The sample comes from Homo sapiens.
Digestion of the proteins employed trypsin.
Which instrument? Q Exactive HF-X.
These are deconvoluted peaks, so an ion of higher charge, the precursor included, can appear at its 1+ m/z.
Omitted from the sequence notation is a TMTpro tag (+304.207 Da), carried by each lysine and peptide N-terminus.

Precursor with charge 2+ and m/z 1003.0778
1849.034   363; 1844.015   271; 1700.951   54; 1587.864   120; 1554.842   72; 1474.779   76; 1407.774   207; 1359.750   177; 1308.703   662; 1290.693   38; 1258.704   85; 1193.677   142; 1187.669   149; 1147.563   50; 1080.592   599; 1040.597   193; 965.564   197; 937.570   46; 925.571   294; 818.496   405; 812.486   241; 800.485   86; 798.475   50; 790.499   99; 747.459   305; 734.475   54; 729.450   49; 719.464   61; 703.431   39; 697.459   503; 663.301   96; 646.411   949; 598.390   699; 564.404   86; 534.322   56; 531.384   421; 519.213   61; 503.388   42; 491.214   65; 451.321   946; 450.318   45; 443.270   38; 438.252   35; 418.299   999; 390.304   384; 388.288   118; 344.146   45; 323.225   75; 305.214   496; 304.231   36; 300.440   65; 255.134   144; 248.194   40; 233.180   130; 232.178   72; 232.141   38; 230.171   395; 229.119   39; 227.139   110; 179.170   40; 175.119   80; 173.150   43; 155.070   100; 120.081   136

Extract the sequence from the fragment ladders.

A neutral mass of 2004.141 Da follows from the precursor at m/z 1003.0778 with charge 2+.

Reading the y ions from the C-terminus, with water plus a proton (19.018) as the start:
y1 451.321: +432.303 = K(+304.21)
y2 598.390: +147.069 = F
y3 697.459: +99.069 = V
y4 812.486: +115.027 = D
y5 925.571: +113.085 = L/I
y6 1040.597: +115.026 = D
y7 1187.669: +147.072 = F
y8 1258.704: +71.035 = A
y9 1359.750: +101.046 = T
y10 1474.779: +115.029 = D
y11 1587.864: +113.085 = L/I
Going from the last y ion to the whole peptide (MH+): 417.28 = L/I with the terminal +304.21

We read the b series from the N-terminus, starting from a proton (1.007):
b1 418.299: +417.292 = L/I with the terminal +304.21
b2 531.384: +113.085 = L/I
b3 646.411: +115.027 = D
b4 747.459: +101.048 = T
b5 818.496: +71.037 = A
b6 965.564: +147.068 = F
b7 1080.592: +115.028 = D
b8 1193.677: +113.085 = L/I
b9 1308.703: +115.026 = D
b10 1407.774: +99.071 = V
b11 1554.842: +147.068 = F
Last b ion to whole peptide (MH+, less water): 432.30 = K(+304.21)

Peptide: LLDTAFDLDVFK | calculated mass: 2004.143 Da. Note that the steps do not separate L from I.

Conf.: secure
Labelled peaks:
mz,ion
120.081,imm. F
229.119,int(LD)
305.214,whole tag
344.146,int(DLD)
390.304,a1
418.299,b1
451.321,y1
491.214,int(FDLD)
503.388,a2
531.384,b2
598.390,y2
646.411,b3
697.459,y3
719.464,a4
729.450,b4-H2O
747.459,b4
790.499,a5
800.485,b5-H2O
812.486,y4
818.496,b5
925.571,y5
937.570,a6
965.564,b6
1040.597,y6
1080.592,b7
1187.669,y7
1193.677,b8
1258.704,y8
1290.693,b9-H2O
1308.703,b9
1359.750,y9
1407.774,b10
1474.779,y10
1554.842,b11
1587.864,y11